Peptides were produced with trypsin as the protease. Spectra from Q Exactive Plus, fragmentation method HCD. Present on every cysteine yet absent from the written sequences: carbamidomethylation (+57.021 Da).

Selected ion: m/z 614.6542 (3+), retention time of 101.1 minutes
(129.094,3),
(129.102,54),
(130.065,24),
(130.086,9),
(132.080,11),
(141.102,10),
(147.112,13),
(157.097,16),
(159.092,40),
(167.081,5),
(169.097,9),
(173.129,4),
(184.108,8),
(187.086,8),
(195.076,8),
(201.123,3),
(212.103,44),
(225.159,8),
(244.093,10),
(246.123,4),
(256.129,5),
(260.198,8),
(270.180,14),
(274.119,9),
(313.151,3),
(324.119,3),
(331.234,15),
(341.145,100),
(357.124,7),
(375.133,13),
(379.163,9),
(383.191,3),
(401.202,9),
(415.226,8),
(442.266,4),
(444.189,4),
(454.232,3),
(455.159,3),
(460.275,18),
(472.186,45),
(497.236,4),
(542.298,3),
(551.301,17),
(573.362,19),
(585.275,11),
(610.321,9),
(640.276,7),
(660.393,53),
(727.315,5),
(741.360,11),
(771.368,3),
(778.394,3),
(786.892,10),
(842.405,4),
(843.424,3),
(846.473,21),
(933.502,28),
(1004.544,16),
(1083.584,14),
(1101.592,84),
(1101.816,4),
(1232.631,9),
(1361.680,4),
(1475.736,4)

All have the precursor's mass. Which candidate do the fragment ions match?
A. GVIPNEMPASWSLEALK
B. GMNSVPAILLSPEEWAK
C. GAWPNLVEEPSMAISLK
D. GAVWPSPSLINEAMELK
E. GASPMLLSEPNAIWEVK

A fits best. Count of matched b and y ions: 20 for A, 2 for B, 3 for C, 2 for D and 3 for E.

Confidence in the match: firm, 99%
Peak labels:
  341.145 int. PNE
  1101.592 y10
  129.102 a2
  660.393 y6
  472.186 int. PNEM
  212.103 int. PN
  159.092 imm W
  933.502 y8
  846.473 y7
  573.362 y5
  460.275 y4
  551.301 y10^2
  1004.544 y9
  157.097 b2
  331.234 y3
  270.180 b3
  1083.584 y10-H2O
  375.133 int. NEM
  147.112 y1
  741.360 b7
  244.093 int. NE
  141.102 int. PA-CO
  786.892 y14^2
  1232.631 y11
  169.097 int. PA
  610.321 b6
  130.086 y1-NH3
  401.202 int. SLEA
  274.119 int. SW
  415.226 y7-NH3^2
  260.198 y2
  184.108 int. PN-CO
  357.124 int. NEM-H2O
  640.276 int. PNEMPA
  256.129 int. PAS
  1361.680 y12
  173.129 int. SL-CO
  1475.736 y13
  442.266 y4-H2O
  246.123 int. SW-CO
  201.123 int. SL
  843.424 y15^2
  542.298 y10-H2O^2
  454.232 int. IPNE